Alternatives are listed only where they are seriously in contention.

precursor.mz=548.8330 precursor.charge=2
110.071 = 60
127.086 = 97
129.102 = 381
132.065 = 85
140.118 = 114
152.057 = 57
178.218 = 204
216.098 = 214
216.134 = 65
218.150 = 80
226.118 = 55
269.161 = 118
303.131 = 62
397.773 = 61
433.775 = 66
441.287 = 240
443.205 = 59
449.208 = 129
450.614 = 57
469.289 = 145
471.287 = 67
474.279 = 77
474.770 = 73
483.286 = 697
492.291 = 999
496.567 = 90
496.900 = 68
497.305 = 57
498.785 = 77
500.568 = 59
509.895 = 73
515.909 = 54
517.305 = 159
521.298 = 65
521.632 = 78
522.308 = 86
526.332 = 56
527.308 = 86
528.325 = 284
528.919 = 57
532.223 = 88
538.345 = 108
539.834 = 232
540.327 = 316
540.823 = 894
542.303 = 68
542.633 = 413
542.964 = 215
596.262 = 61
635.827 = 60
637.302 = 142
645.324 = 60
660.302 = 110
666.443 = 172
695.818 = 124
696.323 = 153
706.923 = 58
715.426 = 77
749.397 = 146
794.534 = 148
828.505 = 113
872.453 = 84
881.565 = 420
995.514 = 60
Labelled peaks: 483.286 is b8^2+; 881.565 is y7; 540.327 is precursor-NH3^2+; 441.287 is y7^2+; 539.834 is precursor-H2O^2+; 216.098 is b2; 666.443 is y5; 794.534 is y6; 269.161 is y2; 828.505 is b7; 538.345 is y4; 474.279 is b8-H2O^2+; 715.426 is b6; 474.770 is b8-NH3^2+; 542.303 is b5-NH3; 303.131 is b3; 397.773 is y6^2+; 110.071 is imm. H
Call: SQSKKRLHI
Confidence: high
Not ruled out: none in contention
Modified residues: none
Theoretical neutral mass: 1095.6513 Da
Precursor error: +0.2 ppm
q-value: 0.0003
Observed mass: 1095.651 Da
Order taken from the database: S1-Q2

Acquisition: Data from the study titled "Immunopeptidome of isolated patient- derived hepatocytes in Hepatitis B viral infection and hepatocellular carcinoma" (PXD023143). organism=Homo sapiens. Sample conditions: extract: HLA-I bound peptides (immunoprecipitation). Sample preparation did not include digestion with a protease. Setup: Orbitrap Fusion Lumos, HCD.